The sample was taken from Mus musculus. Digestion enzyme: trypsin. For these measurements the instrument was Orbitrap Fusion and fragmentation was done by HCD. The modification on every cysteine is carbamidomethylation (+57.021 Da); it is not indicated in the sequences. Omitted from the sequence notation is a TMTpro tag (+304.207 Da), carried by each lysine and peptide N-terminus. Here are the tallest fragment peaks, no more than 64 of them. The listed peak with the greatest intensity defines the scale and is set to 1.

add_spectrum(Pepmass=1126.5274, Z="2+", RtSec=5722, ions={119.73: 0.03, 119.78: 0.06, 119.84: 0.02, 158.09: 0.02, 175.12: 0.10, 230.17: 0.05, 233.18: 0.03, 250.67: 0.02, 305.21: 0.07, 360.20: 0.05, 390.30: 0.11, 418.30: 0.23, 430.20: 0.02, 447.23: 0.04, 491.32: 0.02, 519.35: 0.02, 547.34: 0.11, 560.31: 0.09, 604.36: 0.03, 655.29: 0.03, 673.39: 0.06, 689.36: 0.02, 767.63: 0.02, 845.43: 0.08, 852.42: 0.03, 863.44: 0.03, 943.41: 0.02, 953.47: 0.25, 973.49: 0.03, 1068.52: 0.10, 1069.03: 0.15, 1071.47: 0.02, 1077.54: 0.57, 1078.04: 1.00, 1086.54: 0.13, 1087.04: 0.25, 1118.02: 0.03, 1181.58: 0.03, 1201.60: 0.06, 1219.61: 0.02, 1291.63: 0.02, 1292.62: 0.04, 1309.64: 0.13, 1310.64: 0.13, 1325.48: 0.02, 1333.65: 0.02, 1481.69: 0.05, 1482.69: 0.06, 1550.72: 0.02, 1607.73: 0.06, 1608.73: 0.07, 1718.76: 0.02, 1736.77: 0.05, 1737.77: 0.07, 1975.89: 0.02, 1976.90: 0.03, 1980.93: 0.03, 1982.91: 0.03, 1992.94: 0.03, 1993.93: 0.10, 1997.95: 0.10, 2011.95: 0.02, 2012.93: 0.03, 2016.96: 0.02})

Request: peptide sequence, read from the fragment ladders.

The precursor's neutral mass is 2251.040 Da, given m/z 1126.5274 and charge 2+.

We read the y series from the C-terminus, starting from water plus a proton (19.018):
y1 175.12: +156.10 = R
y? 360.20: +185.08 = a gap that fits A + N, or G + Q (order open)
y? 447.23: +87.03 = S
y? 560.31: +113.08 = L/I
y? 689.36: +129.05 = E
y? 852.42: +163.06 = Y
y? 953.47: +101.05 = T
y? 1181.58: +228.11 = a gap that fits D + L/I, or E + V, or M + P (order open)
y? 1309.64: +128.06 = Q
y? 1481.69: +172.05 = a gap that fits D + G (order open)
Delta mass, final y ion to intact peptide (MH+): 770.36 = an open gap

Series: b; read from: N-terminus; start: a proton (1.007):
b1 418.30: +417.29 = L/I with the terminal +304.21
b2 547.34: +129.04 = E
b3 604.36: +57.02 = G
b? 943.41: +339.05 = an open gap
b? 1071.47: +128.06 = Q

Joining the ladders at b 604.36 and y 1481.69: 167.00 = S(+79.97)

Combined: LEGS[Phospho]<172.05>Q<228.11>TYELS<185.08>R. These steps give only the mass of each gap. L stands for leucine or isoleucine, which have the same mass.

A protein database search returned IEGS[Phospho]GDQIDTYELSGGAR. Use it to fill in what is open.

172.05 Da is GD, whose residues add up to 172.048.
228.11 Da is ID, whose residues add up to 228.111.
185.08 Da is GGA, whose residues add up to 185.080.
The whole peptide comes to 2251.033 Da, against 2251.040 measured.

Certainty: 99%
Peaks accounted for: 175.12 = y1 | 360.20 = y4 | 447.23 = y5 | 560.31 = y6 | 689.36 = y7 | 852.42 = y8 | 953.47 = y9 | 1181.58 = y11 | 1309.64 = y12 | 1481.69 = y14 | 418.30 = b1 | 547.34 = b2 | 604.36 = b3 | 943.41 = b6 | 1071.47 = b7 | 158.09 = y1-17 | 430.20 = y5-17 | 1291.63 = y12-18 | 1292.62 = y12-17 | 1550.72 = y15-98 | 1607.73 = y16-98 | 1736.77 = y17-98 | 673.39 = b4-98 | 845.43 = b6-98 | 973.49 = b7-98 | 1201.60 = b9-98 | 390.30 = a1 | 519.35 = a2 | 1077.54 = precursor-98^2 | 1118.02 = precursor-17^2 | 305.21 = intact tag | 1078.04 = precursor-98^2 13C | 1310.64 = y12 13C | 1482.69 = y14 13C | 1608.73 = y16-98 13C | 1737.77 = y17-98 13C